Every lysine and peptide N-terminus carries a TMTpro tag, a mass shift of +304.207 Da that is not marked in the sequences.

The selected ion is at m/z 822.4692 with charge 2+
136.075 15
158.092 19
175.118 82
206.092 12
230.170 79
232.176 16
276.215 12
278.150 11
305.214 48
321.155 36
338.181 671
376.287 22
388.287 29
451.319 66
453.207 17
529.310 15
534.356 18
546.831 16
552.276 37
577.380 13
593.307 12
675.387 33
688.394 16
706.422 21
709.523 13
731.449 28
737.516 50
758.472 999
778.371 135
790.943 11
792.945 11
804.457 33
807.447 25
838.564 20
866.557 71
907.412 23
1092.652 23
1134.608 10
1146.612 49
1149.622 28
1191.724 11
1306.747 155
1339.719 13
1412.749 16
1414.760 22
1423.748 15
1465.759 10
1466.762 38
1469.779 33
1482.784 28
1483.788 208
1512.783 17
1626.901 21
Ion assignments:
y1 175.118
y2 338.181
y3 453.207
y4 552.276
y6 778.371
y7 907.412
b1 737.516
b2 866.557
b4 1092.652
b4 2+ 546.831
b5 1191.724
b6 1306.747
y1-NH3 158.092
y2-NH3 321.155
a1 709.523
a2 838.564
immonium Y 136.075
cleaved tag 305.214
Best match: KEPEVDYR
Chance of being right: 99%
Elemental formula: C61[13C]14H120N14[15N]4O22 | Residues whose order the peaks leave open: P3-E4

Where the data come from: This sample is of Mus musculus origin. Digestion of the proteins employed trypsin. Acquisition was done on Orbitrap Fusion Lumos.